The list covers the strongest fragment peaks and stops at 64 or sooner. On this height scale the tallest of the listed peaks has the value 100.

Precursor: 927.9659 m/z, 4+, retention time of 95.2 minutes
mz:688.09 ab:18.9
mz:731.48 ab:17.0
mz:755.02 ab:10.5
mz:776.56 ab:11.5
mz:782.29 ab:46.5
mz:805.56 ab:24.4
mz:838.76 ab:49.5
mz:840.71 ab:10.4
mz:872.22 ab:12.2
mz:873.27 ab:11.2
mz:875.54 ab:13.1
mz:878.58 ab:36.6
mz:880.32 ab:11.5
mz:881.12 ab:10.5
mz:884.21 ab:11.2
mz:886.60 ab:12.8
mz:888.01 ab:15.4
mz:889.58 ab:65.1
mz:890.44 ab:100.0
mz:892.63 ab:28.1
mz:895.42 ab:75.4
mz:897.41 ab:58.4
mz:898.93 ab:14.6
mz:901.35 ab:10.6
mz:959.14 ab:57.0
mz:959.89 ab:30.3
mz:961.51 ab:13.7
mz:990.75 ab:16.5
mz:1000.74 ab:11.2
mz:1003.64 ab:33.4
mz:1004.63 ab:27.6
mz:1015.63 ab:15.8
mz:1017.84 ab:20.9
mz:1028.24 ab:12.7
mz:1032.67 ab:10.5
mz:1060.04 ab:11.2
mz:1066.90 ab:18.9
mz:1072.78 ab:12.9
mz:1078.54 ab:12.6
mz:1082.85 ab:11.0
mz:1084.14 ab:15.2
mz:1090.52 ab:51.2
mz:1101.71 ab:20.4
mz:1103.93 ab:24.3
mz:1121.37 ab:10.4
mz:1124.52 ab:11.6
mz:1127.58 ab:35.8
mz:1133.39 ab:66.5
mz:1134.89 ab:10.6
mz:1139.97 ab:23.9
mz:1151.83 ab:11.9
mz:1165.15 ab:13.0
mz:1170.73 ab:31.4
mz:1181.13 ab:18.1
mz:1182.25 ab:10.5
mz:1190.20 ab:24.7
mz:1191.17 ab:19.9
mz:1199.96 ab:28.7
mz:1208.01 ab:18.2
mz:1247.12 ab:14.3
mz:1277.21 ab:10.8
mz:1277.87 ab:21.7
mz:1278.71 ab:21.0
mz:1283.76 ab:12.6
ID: ISIQADLHVDM[Oxidation]GPDGNLQLLTSAC[Carbamidomethyl]RPTVQAQSTR [strong]
Modified residues: oxidation on M11 and carbamidomethylation on C24
Calculated monoisotopic mass: 3707.8359 Da
Explained intensity: 22%
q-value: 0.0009
Taxon: Gallus gallus
Peak assignments: 755.02 is b_14^2+; 878.58 is b_8; 890.44 is y_8; 897.41 is b_17^2+; 959.14 is y_17^2+; 1015.63 is y_18^2+; 1017.84 is b_19^2+; 1072.78 is y_19^2+; 1124.52 is b_21^2+; 1283.76 is b_24^2+

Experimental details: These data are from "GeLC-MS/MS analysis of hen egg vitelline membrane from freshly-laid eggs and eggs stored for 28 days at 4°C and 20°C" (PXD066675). Sample organism: Gallus gallus. Recorded for this sample: strain: Lohmann Tradition laying hens; material: egg vitelline membrane; time: 28 days storage; treatment: storage at 4 °C. Enzyme: trypsin. Mass spectrometer used: LTQ Orbitrap Velos. MS2 resolution: low (0.5 m/z tolerance).